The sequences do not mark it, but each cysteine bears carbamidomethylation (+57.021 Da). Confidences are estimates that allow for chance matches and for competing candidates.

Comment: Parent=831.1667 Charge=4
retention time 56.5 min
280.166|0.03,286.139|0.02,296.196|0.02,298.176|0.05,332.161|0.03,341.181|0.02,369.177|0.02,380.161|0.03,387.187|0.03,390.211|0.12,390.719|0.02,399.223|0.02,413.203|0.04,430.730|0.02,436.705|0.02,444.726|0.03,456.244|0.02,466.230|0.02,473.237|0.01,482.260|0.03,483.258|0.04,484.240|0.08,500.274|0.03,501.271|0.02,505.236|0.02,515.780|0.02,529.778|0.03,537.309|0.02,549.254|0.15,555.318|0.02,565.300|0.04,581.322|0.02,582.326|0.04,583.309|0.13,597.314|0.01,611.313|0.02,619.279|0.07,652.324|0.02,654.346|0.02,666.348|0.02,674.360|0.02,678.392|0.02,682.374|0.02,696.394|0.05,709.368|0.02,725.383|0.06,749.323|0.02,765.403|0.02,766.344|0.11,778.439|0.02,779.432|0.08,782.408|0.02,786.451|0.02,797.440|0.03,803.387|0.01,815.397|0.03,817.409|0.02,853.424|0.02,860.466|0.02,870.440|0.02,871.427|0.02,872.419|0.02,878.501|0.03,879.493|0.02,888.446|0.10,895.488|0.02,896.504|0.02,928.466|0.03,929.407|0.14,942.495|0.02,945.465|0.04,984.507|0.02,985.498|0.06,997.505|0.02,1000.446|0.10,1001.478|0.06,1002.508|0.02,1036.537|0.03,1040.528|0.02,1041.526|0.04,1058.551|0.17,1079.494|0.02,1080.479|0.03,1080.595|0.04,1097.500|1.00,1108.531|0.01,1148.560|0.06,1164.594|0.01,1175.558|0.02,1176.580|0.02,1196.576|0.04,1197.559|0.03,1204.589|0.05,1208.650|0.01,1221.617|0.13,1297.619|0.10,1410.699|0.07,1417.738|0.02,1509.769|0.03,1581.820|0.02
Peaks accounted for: y3 +SQR = 390.21 | y4 +D = 505.24 | y6 +FN = 766.34 | y7 +Y = 929.41 | y8 +A = 1000.45 | y9 +P = 1097.50 | y9++ = 549.25 | y10 +V = 1196.58 | y11 +T = 1297.62 | y12 +I = 1410.70 | y13 +V = 1509.77 | b5 = 619.28 | b15++ = 871.43 | b19+++ = 709.37 | y6-NH3 = 749.32 | y9-H2O = 1079.49 | y9-NH3 = 1080.48 | b4-CH4SO = 484.24 | internal TVP-H2O = 280.17 | internal TVP = 298.18 | internal PAY = 332.16
Call: (+42.01)-M(+15.99)KETAEAYLGQPVKHAVITVPAYFNDSQR, very low
Measured neutral mass: 3320.638 Da

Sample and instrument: Material from Homo sapiens was analysed. Sample conditions: strain: HEK293T; material: cells; treatment: paclitaxel (mitotic arrest); time: mitosis; medium: DMEM with 10% fetal bovine serum; extract: anti-FLAG immunoprecipitation, in-gel digest. The enzyme used for digestion was trypsin. The peptide ions were fragmented by HCD; the mass spectrometer was Q Exactive HF.